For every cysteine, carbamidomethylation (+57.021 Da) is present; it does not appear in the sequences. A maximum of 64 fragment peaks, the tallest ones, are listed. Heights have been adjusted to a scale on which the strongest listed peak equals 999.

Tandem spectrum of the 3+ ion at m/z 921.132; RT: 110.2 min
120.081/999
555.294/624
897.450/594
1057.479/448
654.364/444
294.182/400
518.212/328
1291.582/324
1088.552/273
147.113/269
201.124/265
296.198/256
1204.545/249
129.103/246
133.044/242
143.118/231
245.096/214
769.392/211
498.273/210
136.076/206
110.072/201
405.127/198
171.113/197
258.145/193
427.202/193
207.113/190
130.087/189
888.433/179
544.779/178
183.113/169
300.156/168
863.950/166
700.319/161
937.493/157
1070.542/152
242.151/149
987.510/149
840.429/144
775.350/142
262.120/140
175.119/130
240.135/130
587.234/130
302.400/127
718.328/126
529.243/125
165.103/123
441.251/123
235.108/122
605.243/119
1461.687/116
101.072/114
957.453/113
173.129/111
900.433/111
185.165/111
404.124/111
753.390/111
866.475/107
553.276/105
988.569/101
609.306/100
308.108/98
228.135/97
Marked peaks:
120.08	immonium F
555.29	y5
897.45	y9
1057.48	y10
654.36	y6
294.18	y2
518.21	IPM(ox)C internal
1291.58	y12
1088.55	b10
147.11	y1
201.12	b2
296.20	b3-H2O
1204.55	y11
129.10	y1-H2O
133.04	immonium C(cam)
143.12	LG-CO internal
245.10	PM(ox) internal
769.39	y7
498.27	y4
405.13	PM(ox)C internal
171.11	LG internal
258.15	SLG internal
207.11	SF-CO internal
130.09	y1-NH3
183.11	b2-H2O
700.32	b6-H2O
1070.54	b10-H2O
840.43	y8
262.12	GGF internal
240.14	SLG-H2O internal
718.33	b6
529.24	y10 2+
441.25	y3
235.11	SF internal
605.24	PM(ox)CLS internal
1461.69	y14
173.13	a2
900.43	b8-H2O
404.12	CGAD internal
308.11	FC internal
Proposed peptide: ISIPM(ox)CLSLGLVGLSFCGADVGGFFK (almost certain, 98%)
Matched intensity: 75%
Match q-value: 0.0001
Protein: Neutral alpha-glucosidase AB (GANAB, Q14697)
Protein positions: 628-653
Protein's organism: Homo sapiens
Residues whose order the peaks leave open: I1-S2, I3-C6, L7-G10, L11-V12, G13-L14

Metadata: Species: Homo sapiens. The study develops a data-independent acquisition workflow for antibody-enriched diGly (ubiquitin remnant) peptides and applies it to TNF signaling and the circadian ubiquitinome in human cell lines. Recorded for this sample: strain: U2OS; material: cells; treatment: MG132 (proteasome inhibitor); dose: 10 µM; time: 4 h; medium: DMEM with 10% fetal bovine serum; extract: diGly (K-ε-GG) antibody enrichment; fraction: pool P1. Proteolytic enzyme: trypsin. The instrument in this experiment was Q Exactive; ions were fragmented by HCD.